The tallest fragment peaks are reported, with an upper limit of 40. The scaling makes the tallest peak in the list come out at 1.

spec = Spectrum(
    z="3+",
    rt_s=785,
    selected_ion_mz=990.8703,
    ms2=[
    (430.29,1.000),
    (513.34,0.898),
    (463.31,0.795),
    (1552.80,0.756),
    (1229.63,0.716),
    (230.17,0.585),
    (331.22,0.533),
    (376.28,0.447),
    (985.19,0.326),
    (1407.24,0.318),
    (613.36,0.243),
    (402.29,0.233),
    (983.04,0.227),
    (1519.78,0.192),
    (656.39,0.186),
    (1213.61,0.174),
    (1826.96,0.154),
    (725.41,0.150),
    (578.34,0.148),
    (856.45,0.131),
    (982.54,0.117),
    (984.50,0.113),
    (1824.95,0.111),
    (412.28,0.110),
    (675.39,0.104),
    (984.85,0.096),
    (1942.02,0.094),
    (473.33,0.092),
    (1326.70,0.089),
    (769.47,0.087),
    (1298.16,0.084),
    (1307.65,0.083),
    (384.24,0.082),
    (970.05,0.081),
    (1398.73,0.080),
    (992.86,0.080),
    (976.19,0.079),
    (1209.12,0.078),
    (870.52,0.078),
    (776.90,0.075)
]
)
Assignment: VQRAVC(cam)MLSNTTAIAEAWARLDHK(tmt)
ID confidence: 0.60
Close rivals: another sequence or form (prob. 0.40)
Precursor neutral mass: 2969.589 Da
Fragment ions:
230.17,cleaved tag
376.28,y(1)
384.24,b(3)
513.34,y(2)
613.36,y(8)(2+)
984.85,p-18(3+)
985.19,p-17(3+)
1209.12,y(19)(2+)
1229.63,b(22)(2+)
1298.16,b(23)(2+)

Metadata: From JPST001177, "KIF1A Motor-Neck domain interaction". The sample analysed here came from Sus scrofa. The study examines the interaction between the motor domain and the neck domain of the kinesin KIF1A. Protein painting combined with TMT stable isotope labelling is used to quantify which regions are shielded from the paint at the domain interface. Digestion enzyme: trypsin. Tandem mass spectra were obtained on LTQ Orbitrap Velos by means of HCD fragmentation.